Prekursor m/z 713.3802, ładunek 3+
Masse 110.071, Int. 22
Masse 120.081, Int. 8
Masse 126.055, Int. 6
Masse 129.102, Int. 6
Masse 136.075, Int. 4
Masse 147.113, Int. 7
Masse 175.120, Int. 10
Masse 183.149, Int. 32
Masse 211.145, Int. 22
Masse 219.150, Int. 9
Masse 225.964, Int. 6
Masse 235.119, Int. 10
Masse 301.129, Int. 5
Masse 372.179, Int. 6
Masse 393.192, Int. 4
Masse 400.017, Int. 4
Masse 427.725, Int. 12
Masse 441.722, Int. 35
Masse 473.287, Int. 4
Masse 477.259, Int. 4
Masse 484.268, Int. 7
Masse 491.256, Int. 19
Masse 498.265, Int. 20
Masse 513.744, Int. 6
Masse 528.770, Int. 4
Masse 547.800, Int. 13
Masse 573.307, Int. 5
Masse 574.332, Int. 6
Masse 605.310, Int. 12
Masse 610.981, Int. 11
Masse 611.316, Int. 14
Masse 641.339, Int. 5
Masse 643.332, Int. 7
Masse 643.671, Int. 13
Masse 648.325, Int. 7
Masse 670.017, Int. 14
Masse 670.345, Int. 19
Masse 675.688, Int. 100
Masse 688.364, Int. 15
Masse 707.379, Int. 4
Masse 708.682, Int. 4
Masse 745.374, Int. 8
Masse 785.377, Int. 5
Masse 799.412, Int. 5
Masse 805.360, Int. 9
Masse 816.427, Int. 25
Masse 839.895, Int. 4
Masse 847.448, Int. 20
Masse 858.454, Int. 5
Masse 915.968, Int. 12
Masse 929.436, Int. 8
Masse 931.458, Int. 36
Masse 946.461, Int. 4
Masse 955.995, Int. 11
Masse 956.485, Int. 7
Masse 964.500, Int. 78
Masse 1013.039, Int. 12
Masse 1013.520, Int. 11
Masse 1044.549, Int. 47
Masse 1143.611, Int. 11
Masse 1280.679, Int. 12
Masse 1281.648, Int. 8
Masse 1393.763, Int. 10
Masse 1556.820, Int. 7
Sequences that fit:
#1 IPPHHYIHVLDQNTNIAR (confidence 0.99)
Formula: C96H148N30O26; Intensity explained: 71%; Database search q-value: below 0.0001; Measured neutral mass: 2137.119 Da; Stretches of unproven order: N15-A17
Ion assignments:
Masse 110.071, Int. 22 = immonium H
Masse 120.081, Int. 8 = n/a
Masse 126.055, Int. 6 = n/a
Masse 129.102, Int. 6 = n/a
Masse 136.075, Int. 4 = immonium Y
Masse 147.113, Int. 7 = n/a
Masse 175.120, Int. 10 = y1
Masse 183.149, Int. 32 = a2
Masse 211.145, Int. 22 = b2
Masse 219.150, Int. 9 = n/a
Masse 225.964, Int. 6 = n/a
Masse 235.119, Int. 10 = int. PH
Masse 301.129, Int. 5 = int. HY
Masse 372.179, Int. 6 = int. PHH
Masse 393.192, Int. 4 = n/a
Masse 400.017, Int. 4 = n/a
Masse 427.725, Int. 12 = n/a
Masse 441.722, Int. 35 = n/a
Masse 473.287, Int. 4 = y4
Masse 477.259, Int. 4 = n/a
Masse 484.268, Int. 7 = n/a
Masse 491.256, Int. 19 = n/a
Masse 498.265, Int. 20 = b8^2+
Masse 513.744, Int. 6 = n/a
Masse 528.770, Int. 4 = n/a
Masse 547.800, Int. 13 = b9^2+
Masse 573.307, Int. 5 = n/a
Masse 574.332, Int. 6 = y5
Masse 605.310, Int. 12 = n/a
Masse 610.981, Int. 11 = y15^3+
Masse 611.316, Int. 14 = y15^3+ M+1
Masse 641.339, Int. 5 = n/a
Masse 643.332, Int. 7 = y16^3+
Masse 643.671, Int. 13 = y16^3+ M+1
Masse 648.325, Int. 7 = int. PHHYI
Masse 670.017, Int. 14 = n/a
Masse 670.345, Int. 19 = n/a
Masse 675.688, Int. 100 = y17^3+
Masse 688.364, Int. 15 = y6
Masse 707.379, Int. 4 = precursor-H2O^3+
Masse 708.682, Int. 4 = n/a
Masse 745.374, Int. 8 = b6
Masse 785.377, Int. 5 = n/a
Masse 799.412, Int. 5 = y7-NH3
Masse 805.360, Int. 9 = n/a
Masse 816.427, Int. 25 = y7
Masse 839.895, Int. 4 = n/a
Masse 847.448, Int. 20 = y14^2+
Masse 858.454, Int. 5 = b7
Masse 915.968, Int. 12 = y15^2+
Masse 929.436, Int. 8 = n/a
Masse 931.458, Int. 36 = y8
Masse 946.461, Int. 4 = n/a
Masse 955.995, Int. 11 = y16-NH3^2+
Masse 956.485, Int. 7 = n/a
Masse 964.500, Int. 78 = y16^2+
Masse 1013.039, Int. 12 = y17^2+
Masse 1013.520, Int. 11 = n/a
Masse 1044.549, Int. 47 = y9
Masse 1143.611, Int. 11 = y10
Masse 1280.679, Int. 12 = y11
Masse 1281.648, Int. 8 = n/a
Masse 1393.763, Int. 10 = y12
Masse 1556.820, Int. 7 = y13

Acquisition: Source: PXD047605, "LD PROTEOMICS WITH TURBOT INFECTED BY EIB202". The sample was sourced from Scophthalmus maximus. Conditions of this sample: material: liver lipid droplets; time: 48 hours post-injection; treatment: PBS injection (control). Digestion of the proteins employed trypsin. For these measurements the instrument was Q Exactive HF and fragmentation was done by HCD.